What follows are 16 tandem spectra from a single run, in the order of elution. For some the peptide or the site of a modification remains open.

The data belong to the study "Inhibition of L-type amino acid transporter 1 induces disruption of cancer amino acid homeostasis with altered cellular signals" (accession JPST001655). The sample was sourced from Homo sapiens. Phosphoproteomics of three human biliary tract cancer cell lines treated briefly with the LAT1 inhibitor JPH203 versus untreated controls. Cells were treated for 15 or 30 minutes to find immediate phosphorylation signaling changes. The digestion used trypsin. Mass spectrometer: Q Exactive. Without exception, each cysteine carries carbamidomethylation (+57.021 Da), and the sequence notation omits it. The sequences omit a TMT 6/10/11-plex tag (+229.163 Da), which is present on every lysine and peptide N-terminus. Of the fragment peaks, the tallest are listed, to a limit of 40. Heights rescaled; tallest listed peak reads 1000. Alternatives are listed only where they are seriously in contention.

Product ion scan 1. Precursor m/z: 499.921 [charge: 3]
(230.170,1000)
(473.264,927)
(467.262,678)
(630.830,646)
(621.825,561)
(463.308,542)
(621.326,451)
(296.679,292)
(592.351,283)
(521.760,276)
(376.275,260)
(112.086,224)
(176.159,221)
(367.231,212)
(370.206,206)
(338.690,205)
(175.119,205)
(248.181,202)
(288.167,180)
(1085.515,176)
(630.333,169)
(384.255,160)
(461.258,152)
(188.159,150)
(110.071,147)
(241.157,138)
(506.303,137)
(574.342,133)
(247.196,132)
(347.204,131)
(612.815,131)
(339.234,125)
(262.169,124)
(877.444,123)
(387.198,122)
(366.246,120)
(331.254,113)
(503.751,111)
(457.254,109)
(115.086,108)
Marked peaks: 376.28 = y1, 463.31 = y2, 592.35 = y3, 296.68 = y3++, 367.23 = b1, 262.17 = b2++, 370.21 = b4++, 574.34 = y3-H2O, 288.17 = y3-NH3++, 877.44 = y6-H3PO4, 506.30 = b2-NH3, 339.23 = a1, 467.26 = p-H3PO4+++, 110.07 = Imm-H, 112.09 = Imm-R-NH3, 230.17 = intact tag
Assignment: HRSES(ph)ESK
Reliability: 0.95
Monoisotopic mass: 1496.7390 Da
Intensity explained: 45%
Bonds covered: 6 of 7
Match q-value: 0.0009
From protein: Serine/arginine repetitive matrix protein 2 (SRRM2, Q9UQ35)
Organism: Homo sapiens
Order not fixed by the main ion series: S3-E4

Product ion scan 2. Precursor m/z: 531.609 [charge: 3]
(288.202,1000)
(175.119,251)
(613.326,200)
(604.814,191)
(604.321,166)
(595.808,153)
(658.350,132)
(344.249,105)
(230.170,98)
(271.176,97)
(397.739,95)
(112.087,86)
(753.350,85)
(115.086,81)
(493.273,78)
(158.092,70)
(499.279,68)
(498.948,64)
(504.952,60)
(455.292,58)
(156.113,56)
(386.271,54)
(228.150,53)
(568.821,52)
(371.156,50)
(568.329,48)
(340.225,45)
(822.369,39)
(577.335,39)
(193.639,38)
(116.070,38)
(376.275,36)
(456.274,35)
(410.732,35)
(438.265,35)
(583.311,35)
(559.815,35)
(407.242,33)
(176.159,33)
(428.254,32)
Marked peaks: 175.12 = y1, 288.20 = y2, 658.35 = y6, 386.27 = b1, 193.64 = b1++, 158.09 = y1-NH3, 271.18 = y2-NH3, 455.29 = b2-H3PO4, 228.15 = b2-H3PO4++, 604.32 = b9-H3PO4++, 498.95 = p-H3PO4+++, 371.16 = int(PTGD), 112.09 = Imm-R-NH3, 230.17 = intact tag, 499.28 = p-H3PO4+++ 13C
Assignment: RS(ph)PERPTGDLR
Reliability: 0.98
Monoisotopic mass: 1591.8035 Da
Intensity explained: 58%
Bonds covered: 4 of 10
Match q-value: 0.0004
From protein: Zinc finger CCCH domain-containing protein 13 (ZC3H13, Q5T200)
Organism: Homo sapiens
Order not fixed by the main ion series: S2-R5, P6-D9

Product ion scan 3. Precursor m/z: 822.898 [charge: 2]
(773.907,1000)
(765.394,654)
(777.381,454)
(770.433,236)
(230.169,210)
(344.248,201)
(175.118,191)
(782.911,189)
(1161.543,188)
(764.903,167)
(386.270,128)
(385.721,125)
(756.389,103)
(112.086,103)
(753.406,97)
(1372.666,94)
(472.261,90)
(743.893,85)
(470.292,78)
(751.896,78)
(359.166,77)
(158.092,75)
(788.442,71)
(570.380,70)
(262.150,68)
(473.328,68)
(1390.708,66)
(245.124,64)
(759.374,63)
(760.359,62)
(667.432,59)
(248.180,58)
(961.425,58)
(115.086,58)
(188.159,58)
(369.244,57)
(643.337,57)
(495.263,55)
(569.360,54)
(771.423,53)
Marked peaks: 175.12 = y1, 262.15 = y2, 777.38 = y7, 386.27 = b1, 158.09 = y1-NH3, 245.12 = y2-NH3, 359.17 = y3-NH3, 759.37 = y7-H2O, 760.36 = y7-NH3, 961.43 = y9-H3PO4, 1161.54 = y11-H3PO4, 470.29 = b2-NH3, 569.36 = b3-NH3, 770.43 = b5-H3PO4, 643.34 = b10-H3PO4++, 773.91 = p-H3PO4++, 112.09 = Imm-R-NH3, 230.17 = intact tag
Assignment: RTVS(ph)DNSLSNSR
Reliability: 0.85
Alternatives: anything else - 0.15
Monoisotopic mass: 1643.7831 Da
Intensity explained: 55%
Bonds covered: 4 of 11
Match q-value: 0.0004
From protein: Formin-binding protein 1 (FNBP1, Q96RU3)
Organism: Homo sapiens
Order not fixed by the main ion series: T2-D5, N6-N10

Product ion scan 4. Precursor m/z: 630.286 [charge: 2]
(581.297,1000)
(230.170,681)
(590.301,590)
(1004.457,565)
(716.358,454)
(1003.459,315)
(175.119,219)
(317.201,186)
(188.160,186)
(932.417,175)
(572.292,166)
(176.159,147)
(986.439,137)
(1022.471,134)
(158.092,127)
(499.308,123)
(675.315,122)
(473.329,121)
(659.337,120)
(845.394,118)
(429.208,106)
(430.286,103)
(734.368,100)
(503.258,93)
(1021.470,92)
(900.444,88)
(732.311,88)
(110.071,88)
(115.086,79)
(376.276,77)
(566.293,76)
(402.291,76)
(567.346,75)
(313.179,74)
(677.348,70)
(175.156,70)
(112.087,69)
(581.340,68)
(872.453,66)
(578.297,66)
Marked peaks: 175.12 = y1, 503.26 = y5, 317.20 = b1, 430.29 = b2, 158.09 = y1-NH3, 429.21 = y4-NH3, 732.31 = y7-H3PO4, 845.39 = y8-H3PO4, 499.31 = b3-H3PO4, 659.34 = b4-H3PO4, 716.36 = b5-H3PO4, 900.44 = b7-H3PO4, 402.29 = a2, 581.30 = p-H3PO4++, 112.09 = Imm-R-NH3, 230.17 = intact tag
Assignment: SIS(ph)CGPSSR
Reliability: 0.95
Monoisotopic mass: 1258.5580 Da
Intensity explained: 50%
Bonds covered: 4 of 8
Order not fixed by the main ion series: S3-C4, G5-S8

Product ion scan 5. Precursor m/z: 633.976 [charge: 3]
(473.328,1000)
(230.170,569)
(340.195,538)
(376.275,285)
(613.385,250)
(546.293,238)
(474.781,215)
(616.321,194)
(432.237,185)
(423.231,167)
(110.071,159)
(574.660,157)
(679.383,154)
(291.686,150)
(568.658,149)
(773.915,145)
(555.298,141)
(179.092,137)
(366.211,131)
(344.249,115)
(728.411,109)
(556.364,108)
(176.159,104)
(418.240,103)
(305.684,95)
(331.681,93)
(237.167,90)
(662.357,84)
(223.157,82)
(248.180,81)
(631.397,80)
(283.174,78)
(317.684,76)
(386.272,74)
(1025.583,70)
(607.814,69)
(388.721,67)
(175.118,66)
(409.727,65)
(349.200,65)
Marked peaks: 376.28 = y1, 473.33 = y2, 237.17 = y2++, 386.27 = b1, 305.68 = b3++, 556.36 = y3-H3PO4, 613.39 = y4-H3PO4, 728.41 = y5-H3PO4, 1025.58 = y8-H3PO4, 679.38 = b4-H3PO4, 340.20 = b4-H3PO4++, 388.72 = b5-H3PO4++, 432.24 = b6-H3PO4++, 546.29 = b8-H3PO4++, 110.07 = Imm-H, 230.17 = intact tag
Assignment: RSHS(ph)PSIDGT(ph)PK
Reliability: 0.99
Monoisotopic mass: 1898.9058 Da
Intensity explained: 59%
Bonds covered: 4 of 11
From protein: Poly(A) polymerase gamma (PAPOLG, Q9BWT3)
Organism: Homo sapiens
Order not fixed by the main ion series: S2-H3, S4-T10

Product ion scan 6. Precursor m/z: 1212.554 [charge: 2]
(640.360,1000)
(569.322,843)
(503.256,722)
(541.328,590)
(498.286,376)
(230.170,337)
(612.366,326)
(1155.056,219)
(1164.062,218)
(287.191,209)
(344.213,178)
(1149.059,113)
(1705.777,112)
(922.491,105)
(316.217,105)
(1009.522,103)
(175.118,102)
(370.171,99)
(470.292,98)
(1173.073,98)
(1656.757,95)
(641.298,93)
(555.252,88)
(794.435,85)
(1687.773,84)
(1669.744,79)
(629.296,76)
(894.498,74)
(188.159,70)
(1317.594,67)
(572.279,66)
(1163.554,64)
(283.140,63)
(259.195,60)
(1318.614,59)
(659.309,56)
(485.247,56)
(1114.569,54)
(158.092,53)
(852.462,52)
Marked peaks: 175.12 = y1, 503.26 = y5, 287.19 = b1, 344.21 = b2, 498.29 = b4, 569.32 = b5, 640.36 = b6, 794.44 = b8, 922.49 = b10, 1009.52 = b11, 158.09 = y1-NH3, 485.25 = y5-H2O, 572.28 = y6-H3PO4, 659.31 = y7-H3PO4, 1317.59 = y15-H3PO4, 259.20 = a1, 316.22 = a2, 470.29 = a4, 541.33 = a5, 612.37 = a6, 894.50 = a10, 1163.55 = p-H3PO4++, 283.14 = int(GPGA), 370.17 = int(PGGAS), 230.17 = intact tag
Assignment: GGPGAAPGGASPASSSSAASS(ph)PSSGR
Reliability: 0.85
Alternatives: anything else - 0.15
Monoisotopic mass: 2423.0917 Da
Intensity explained: 79%
Bonds covered: 10 of 25
From protein: Krueppel-like factor 16 (KLF16, Q9BXK1)
Organism: Homo sapiens
Order not fixed by the main ion series: P3-G4, P7-G8, G9-A10, P12-S21, P22-G25

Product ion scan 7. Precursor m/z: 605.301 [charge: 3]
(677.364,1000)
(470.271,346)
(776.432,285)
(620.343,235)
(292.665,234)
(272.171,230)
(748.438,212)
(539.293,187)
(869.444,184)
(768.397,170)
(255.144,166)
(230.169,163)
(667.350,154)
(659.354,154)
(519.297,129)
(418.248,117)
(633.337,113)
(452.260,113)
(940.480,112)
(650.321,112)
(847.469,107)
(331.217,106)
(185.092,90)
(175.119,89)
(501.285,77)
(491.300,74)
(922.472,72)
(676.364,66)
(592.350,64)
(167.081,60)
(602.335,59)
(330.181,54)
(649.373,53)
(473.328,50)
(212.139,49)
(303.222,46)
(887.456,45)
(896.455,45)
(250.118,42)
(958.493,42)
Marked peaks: 175.12 = y1, 272.17 = y2, 470.27 = y4, 331.22 = b1, 418.25 = b2, 519.30 = b3, 620.34 = b4, 677.36 = b5, 776.43 = b6, 847.47 = b7, 255.14 = y2-NH3, 452.26 = y4-H2O, 539.29 = y5-H3PO4, 667.35 = y6-H3PO4, 768.40 = y7-H3PO4, 869.44 = y8-H3PO4, 940.48 = y9-H3PO4, 501.29 = b3-H2O, 602.34 = b4-H2O, 659.35 = b5-H2O, 303.22 = a1, 491.30 = a3, 592.35 = a4, 649.37 = a5, 748.44 = a6, 230.17 = intact tag
Assignment: TSTTGVATTQS(ph)PTPR
Reliability: 0.90
Alternatives: TSTTGVATTQSPT(ph)PR - 0.05
Monoisotopic mass: 1812.8822 Da
Intensity explained: 81%
Bonds covered: 10 of 14
From protein: LIM domain only protein 7 (LMO7, Q8WWI1)
Organism: Homo sapiens
Order not fixed by the main ion series: T8-S11, P12-T13

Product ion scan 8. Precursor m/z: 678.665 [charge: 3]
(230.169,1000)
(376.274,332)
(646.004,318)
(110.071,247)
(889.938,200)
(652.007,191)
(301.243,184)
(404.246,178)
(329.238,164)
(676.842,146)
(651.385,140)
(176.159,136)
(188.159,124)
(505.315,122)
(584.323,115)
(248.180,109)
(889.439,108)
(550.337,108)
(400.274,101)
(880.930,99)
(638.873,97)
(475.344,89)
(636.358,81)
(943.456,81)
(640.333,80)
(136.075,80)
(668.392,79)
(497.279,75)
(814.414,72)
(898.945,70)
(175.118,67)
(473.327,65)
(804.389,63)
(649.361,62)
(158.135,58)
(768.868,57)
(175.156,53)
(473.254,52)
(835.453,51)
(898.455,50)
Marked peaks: 376.27 = y1, 550.34 = y3, 651.39 = y4, 404.25 = y5++, 497.28 = y7++, 676.84 = y10++, 329.24 = b1, 400.27 = b2, 768.87 = y12-H3PO4++, 804.39 = y13-H3PO4++, 584.32 = b4-H3PO4, 814.41 = b6-H3PO4, 943.46 = b7-H3PO4, 301.24 = a1, 646.00 = p-H3PO4+++, 230.17 = intact tag
Assignment: VAS(ph)DTEEADRTSSK
Reliability: 0.90
Alternatives: VASDT(ph)EEADRTSSK - 0.05
Monoisotopic mass: 2032.9720 Da
Intensity explained: 57%
Bonds covered: 8 of 13
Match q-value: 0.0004
From protein: Arginine-glutamic acid dipeptide repeats protein (RERE, Q9P2R6)
Organism: Homo sapiens
Order not fixed by the main ion series: S3-D4, T5-E7, A8-D9

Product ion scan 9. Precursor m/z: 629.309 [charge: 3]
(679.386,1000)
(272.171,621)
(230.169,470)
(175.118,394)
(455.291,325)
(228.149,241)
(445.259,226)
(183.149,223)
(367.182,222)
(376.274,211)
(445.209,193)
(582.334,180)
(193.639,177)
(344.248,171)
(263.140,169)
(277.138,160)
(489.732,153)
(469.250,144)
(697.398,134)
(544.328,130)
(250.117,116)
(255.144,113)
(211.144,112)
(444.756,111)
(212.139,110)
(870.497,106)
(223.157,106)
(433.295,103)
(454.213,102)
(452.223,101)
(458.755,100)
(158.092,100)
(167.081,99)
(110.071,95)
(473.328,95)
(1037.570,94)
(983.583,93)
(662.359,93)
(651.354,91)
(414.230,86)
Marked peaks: 175.12 = y1, 272.17 = y2, 193.64 = b1++, 277.14 = b2++, 158.09 = y1-NH3, 255.14 = y2-NH3, 469.25 = y4-H3PO4, 582.33 = y5-H3PO4, 679.39 = y6-H3PO4, 1037.57 = y10-H3PO4, 455.29 = b2-H3PO4, 228.15 = b2-H3PO4++, 367.18 = b4-H2O++, 414.23 = b6-H3PO4++, 454.21 = b6-H2O++, 489.73 = b7-H2O++, 651.35 = b10-H2O++, 183.15 = int(IP-CO), 211.14 = int(IP), 230.17 = intact tag
Assignment: RS(ph)PTSSAIPLQS(ph)PR
Reliability: 0.80
Alternatives: RS(ph)PT(ph)SSAIPLQSPR - 0.10; RS(ph)PTSS(ph)AIPLQSPR - 0.05
From protein: Microtubule-associated tumor suppressor 1 (MTUS1, Q9ULD2)
Organism: Homo sapiens

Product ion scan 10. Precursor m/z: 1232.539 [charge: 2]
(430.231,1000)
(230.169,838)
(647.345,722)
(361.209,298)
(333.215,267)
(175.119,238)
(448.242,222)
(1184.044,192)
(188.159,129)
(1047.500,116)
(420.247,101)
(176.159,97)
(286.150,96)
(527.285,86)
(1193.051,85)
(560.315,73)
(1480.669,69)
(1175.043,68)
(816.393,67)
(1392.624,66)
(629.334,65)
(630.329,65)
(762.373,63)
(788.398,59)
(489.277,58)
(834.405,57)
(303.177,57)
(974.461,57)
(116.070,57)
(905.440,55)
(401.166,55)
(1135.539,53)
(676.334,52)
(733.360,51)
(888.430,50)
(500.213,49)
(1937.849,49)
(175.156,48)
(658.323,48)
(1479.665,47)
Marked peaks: 175.12 = y1, 303.18 = y2, 489.28 = y4, 560.32 = y5, 647.35 = y6, 762.37 = y7, 1047.50 = y10, 1392.62 = y14, 361.21 = b1, 448.24 = b2, 676.33 = b4, 733.36 = b5, 834.41 = b6, 905.44 = b7, 286.15 = y2-NH3, 629.33 = y6-H2O, 430.23 = b2-H2O, 527.29 = b3-H2O, 658.32 = b4-H2O, 816.39 = b6-H2O, 974.46 = b8-H3PO4, 333.22 = a1, 420.25 = a2, 401.17 = int(PTSD), 230.17 = intact tag
Assignment: MSPMGTAS(ph)GSNSPTSDSASVQR
Reliability: 0.80
Alternatives: MSPMGTASGSNS(ph)PTSDSASVQR - 0.10; MSPMGTASGS(ph)NSPTSDSASVQR - 0.05
From protein: AN1-type zinc finger protein 5 (ZFAND5, O76080)
Organism: Homo sapiens

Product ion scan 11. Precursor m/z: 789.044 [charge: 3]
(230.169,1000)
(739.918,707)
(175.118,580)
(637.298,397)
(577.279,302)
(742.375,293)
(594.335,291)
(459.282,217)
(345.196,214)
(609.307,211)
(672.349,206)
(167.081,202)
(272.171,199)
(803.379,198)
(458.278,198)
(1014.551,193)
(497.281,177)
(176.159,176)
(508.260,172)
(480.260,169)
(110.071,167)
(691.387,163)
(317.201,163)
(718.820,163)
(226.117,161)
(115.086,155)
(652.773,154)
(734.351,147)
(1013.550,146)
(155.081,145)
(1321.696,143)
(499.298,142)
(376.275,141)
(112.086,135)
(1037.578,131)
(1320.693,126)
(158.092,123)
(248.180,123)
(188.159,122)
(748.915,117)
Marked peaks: 175.12 = y1, 317.20 = b1, 577.28 = b3, 803.38 = b5, 158.09 = y1-NH3, 742.38 = b11-H2O++, 112.09 = Imm-R-NH3, 230.17 = intact tag
Assignment: SMEPELENVRSS(ph)PPRGDR
Reliability: 0.30
Alternatives: SMEPELENVRS(ph)SPPRGDR - 0.30; anything else - 0.40

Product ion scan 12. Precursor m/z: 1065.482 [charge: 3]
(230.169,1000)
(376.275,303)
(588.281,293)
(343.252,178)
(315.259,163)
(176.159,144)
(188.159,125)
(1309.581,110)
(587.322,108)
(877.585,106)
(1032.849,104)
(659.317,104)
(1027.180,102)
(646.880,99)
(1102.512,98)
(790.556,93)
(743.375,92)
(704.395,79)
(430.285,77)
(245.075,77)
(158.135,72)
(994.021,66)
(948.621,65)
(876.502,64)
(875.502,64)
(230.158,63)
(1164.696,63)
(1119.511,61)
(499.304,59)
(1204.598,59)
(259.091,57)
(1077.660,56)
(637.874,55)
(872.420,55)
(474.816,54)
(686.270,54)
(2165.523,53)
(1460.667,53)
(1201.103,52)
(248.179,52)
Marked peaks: 376.28 = y1, 790.56 = y3, 877.59 = y4, 948.62 = y5, 474.82 = y5++, 1077.66 = y6, 1164.70 = y7, 646.88 = y8++, 704.40 = y9++, 343.25 = b1, 430.29 = b2, 637.87 = y8-H2O++, 499.30 = b3-H3PO4, 743.38 = b5-H3PO4, 872.42 = b6-H3PO4, 315.26 = a1, 230.17 = intact tag
Assignment: LSS(ph)EDEEEDEAEDDQSEASGKK
Reliability: 0.98
Monoisotopic mass: 3193.4280 Da
Intensity explained: 56%
Bonds covered: 10 of 21
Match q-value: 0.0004
From protein: Neuroguidin (NGDN, Q8NEJ9)
Organism: Homo sapiens
Order not fixed by the main ion series: S3-D13, G20-K21

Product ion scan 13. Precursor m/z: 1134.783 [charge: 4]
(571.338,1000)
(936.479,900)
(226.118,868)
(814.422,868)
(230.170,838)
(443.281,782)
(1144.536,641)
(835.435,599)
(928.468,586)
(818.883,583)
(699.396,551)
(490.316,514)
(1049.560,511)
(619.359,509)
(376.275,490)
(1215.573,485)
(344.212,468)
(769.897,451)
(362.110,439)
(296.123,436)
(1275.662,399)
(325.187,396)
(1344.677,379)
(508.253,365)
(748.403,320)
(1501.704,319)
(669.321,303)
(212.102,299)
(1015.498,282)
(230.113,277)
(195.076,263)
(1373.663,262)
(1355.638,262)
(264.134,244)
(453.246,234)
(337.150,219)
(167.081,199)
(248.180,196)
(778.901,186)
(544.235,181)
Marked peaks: 376.28 = y1, 490.32 = y2, 619.36 = y3, 748.40 = y4, 835.44 = y5, 936.48 = y6, 1049.56 = y7, 1275.66 = y9, 818.88 = y12++, 344.21 = b1, 443.28 = b2, 571.34 = b3, 699.40 = b4, 814.42 = b5, 928.47 = b6, 1015.50 = b7, 1144.54 = b8, 1215.57 = b9, 1501.70 = b12, 1344.68 = y10-H3PO4, 769.90 = y12-H3PO4++, 1355.64 = b11-H2O, 212.10 = int(TQ-H2O), 226.12 = int(QP), 230.11 = int(TQ), 325.19 = int(PQV), 362.11 = int(PPS(ph)), 453.25 = int(QPQV), 669.32 = int(PQVQTD), 230.17 = intact tag
Assignment: NVQQDNSEAGTQPQVQTDAQQTSQSPPS(ph)PELTSEENK
Reliability: 0.95
Monoisotopic mass: 4535.0979 Da
Intensity explained: 86%
Bonds covered: 19 of 36
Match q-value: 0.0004
From protein: Heat shock protein 105 kDa (HSPH1, Q92598)
Organism: Homo sapiens
Order not fixed by the main ion series: G10-Q12, P13-S25, P26-S28, P29-E30

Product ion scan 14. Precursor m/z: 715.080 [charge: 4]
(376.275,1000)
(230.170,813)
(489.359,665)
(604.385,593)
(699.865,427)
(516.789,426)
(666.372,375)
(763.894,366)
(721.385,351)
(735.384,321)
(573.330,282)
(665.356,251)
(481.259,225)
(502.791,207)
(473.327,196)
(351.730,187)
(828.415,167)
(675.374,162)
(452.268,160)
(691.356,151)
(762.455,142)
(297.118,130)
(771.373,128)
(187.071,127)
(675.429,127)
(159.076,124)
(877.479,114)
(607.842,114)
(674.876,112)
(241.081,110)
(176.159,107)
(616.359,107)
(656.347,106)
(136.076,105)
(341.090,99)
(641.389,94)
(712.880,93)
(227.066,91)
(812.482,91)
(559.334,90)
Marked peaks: 376.28 = y1, 489.36 = y2, 604.39 = y3, 675.43 = y4, 762.46 = y5, 877.48 = y6, 351.73 = b2++, 452.27 = b4++, 516.79 = b5++, 573.33 = b6++, 607.84 = b7-H3PO4++, 665.36 = b8-H3PO4++, 159.08 = int(SA), 187.07 = int(GE), 230.17 = intact tag
Assignment: KDSNELS(ph)DS(ph)AGEEDSADLK
Reliability: 0.99
Monoisotopic mass: 2856.2924 Da
Intensity explained: 54%
Bonds covered: 10 of 18
From protein: ATPase MORC2 (MORC2, Q9Y6X9)
Organism: Homo sapiens
Order not fixed by the main ion series: K1-D2, S3-N4, S7-E13

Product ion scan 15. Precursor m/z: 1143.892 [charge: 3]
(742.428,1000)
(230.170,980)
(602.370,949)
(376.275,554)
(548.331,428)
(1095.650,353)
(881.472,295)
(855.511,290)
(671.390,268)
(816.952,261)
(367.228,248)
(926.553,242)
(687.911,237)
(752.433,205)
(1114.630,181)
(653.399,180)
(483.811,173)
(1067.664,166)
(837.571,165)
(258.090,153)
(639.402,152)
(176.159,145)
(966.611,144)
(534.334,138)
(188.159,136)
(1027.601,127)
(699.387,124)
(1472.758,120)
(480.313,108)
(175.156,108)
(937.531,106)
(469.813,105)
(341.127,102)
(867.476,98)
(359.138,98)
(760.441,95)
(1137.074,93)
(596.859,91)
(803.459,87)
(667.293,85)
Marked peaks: 376.28 = y1, 602.37 = y3, 367.23 = b1, 480.31 = b2, 837.57 = b3, 966.61 = b4, 483.81 = b4++, 1095.65 = b5, 548.33 = b5++, 596.86 = b6++, 653.40 = b7++, 671.39 = y4-H3PO4, 742.43 = y5-H3PO4, 855.51 = y6-H3PO4, 926.55 = y7-H3PO4, 1027.60 = y8-H3PO4, 1114.63 = y9-H3PO4, 1472.76 = y12-H3PO4, 687.91 = b8-H3PO4++, 752.43 = b9-H3PO4++, 816.95 = b10-H3PO4++, 881.47 = b11-H3PO4++, 1067.66 = a5, 258.09 = int(PC), 341.13 = int(PCT-H2O), 359.14 = int(PCT), 230.17 = intact tag
Assignment: HIKEEPLS(ph)EEEPCTSTAIAS(ph)PEK
Reliability: 0.99
Monoisotopic mass: 3428.6432 Da
Intensity explained: 85%
Bonds covered: 9 of 22
From protein: Nucleolar protein 58 (NOP58, Q9Y2X3)
Organism: Homo sapiens
Order not fixed by the main ion series: S8-S20, P21-E22

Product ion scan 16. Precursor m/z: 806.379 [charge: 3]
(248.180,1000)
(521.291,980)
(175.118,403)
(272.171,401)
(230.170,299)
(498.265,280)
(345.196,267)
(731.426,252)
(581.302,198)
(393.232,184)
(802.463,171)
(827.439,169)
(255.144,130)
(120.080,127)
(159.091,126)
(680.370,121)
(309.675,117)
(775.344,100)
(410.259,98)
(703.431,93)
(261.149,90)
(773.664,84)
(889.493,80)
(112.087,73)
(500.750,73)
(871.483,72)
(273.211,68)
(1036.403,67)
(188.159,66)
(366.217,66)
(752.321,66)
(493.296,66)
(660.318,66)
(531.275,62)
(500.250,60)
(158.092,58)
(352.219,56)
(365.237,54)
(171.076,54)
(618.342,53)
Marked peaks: 175.12 = y1, 272.17 = y2, 498.27 = y4, 393.23 = b1, 521.29 = b2, 618.34 = b3, 731.43 = b4, 802.46 = b5, 889.49 = b6, 158.09 = y1-NH3, 255.14 = y2-NH3, 581.30 = y5-H3PO4, 680.37 = y6-H3PO4, 827.44 = y7-H3PO4, 871.48 = b6-H2O, 365.24 = a1, 493.30 = a2, 703.43 = a4, 112.09 = Imm-R-NH3, 120.08 = Imm-F, 230.17 = intact tag
Assignment: YQPLASTASDNDFVT(ph)PEPR
Reliability: 0.99
Monoisotopic mass: 2416.1151 Da
Intensity explained: 62%
Bonds covered: 9 of 18
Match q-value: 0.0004
From protein: Condensin complex subunit 1 (NCAPD2, Q15021)
Organism: Homo sapiens
Order not fixed by the main ion series: T7-T15, P16-E17